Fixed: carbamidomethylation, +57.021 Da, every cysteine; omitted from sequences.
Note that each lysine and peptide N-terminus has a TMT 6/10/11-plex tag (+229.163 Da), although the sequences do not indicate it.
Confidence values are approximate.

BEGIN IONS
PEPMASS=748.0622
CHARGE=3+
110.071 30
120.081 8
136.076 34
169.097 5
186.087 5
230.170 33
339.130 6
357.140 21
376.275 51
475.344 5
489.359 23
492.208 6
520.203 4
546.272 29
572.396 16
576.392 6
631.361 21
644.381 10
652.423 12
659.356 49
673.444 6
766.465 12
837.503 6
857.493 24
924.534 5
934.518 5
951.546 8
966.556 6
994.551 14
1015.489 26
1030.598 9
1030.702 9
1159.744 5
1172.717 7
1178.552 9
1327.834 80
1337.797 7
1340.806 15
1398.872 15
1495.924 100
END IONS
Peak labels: 376.28 [y1]; 489.36 [y2]; 652.42 [y3]; 766.47 [y4]; 837.50 [y5]; 951.55 [y6]; 546.27 [b3]; 659.36 [b4]; 1015.49 [b8]; 1178.55 [b9]; 934.52 [y6-NH3]; 631.36 [a4]; 357.14 [int. PGSD]; 520.20 [int. PGSDY]; 136.08 [Y immonium]; 230.17 [intact tag]
Candidates, best first:
  DSNIPGSDYINANYIK, 0.99
Elemental formula: C94[13C]8H158N22[15N]2O32
Intensity explained: 46%
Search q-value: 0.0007
Source protein: Tyrosine-protein phosphatase non-receptor type 6 (PTPN6, P29350)
Organism: Homo sapiens
Measured neutral mass: 2241.165 Da
Stretches of unproven order: D1-N3, P5-D8

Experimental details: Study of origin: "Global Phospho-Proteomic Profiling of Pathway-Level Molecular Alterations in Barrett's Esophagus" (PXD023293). The sample material stems from Homo sapiens. Sample conditions: material: esophageal biopsy; multiplexed: Barrett's esophagus, paired adjacent normal and non-Barrett's control biopsies. The enzyme used for digestion was trypsin. The instrument in this experiment was Q Exactive HF-X. Multiply charged fragments may be listed at their singly charged m/z, since the data were charge-deconvoluted.